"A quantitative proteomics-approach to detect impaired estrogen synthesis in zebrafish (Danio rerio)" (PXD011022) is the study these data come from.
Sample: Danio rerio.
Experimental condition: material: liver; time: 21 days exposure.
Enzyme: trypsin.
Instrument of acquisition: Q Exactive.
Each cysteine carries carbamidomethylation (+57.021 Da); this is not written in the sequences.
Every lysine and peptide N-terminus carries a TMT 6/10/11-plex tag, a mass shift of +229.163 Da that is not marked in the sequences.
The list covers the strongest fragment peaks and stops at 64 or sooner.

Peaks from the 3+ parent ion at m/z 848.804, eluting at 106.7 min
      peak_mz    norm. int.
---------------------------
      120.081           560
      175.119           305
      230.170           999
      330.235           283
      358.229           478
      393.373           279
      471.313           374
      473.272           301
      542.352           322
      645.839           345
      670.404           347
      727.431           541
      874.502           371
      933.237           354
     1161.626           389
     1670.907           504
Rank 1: QIAQGFPGLIEELEEKER, probability 99%
Modified residues: only the fixed ones; Elemental formula: C108[13C]8H188N26[15N]2O35; Calculated monoisotopic mass: 2543.4001 Da; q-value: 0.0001; Protein match: Uncharacterized protein si:ch211-14a17.10 isoform X1 (si:ch211-14a17.10, A0AC58HQF3); Taxon: Danio rerio; Neutral mass: 2543.390 Da
Ion assignments:
120.081 immonium F
175.119 y1
230.170 intact tag
330.235 a1
358.229 b1
471.313 b2
542.352 b3
645.839 y8^2
670.404 b4
727.431 b5
874.502 b6
1161.626 y7
1670.907 y12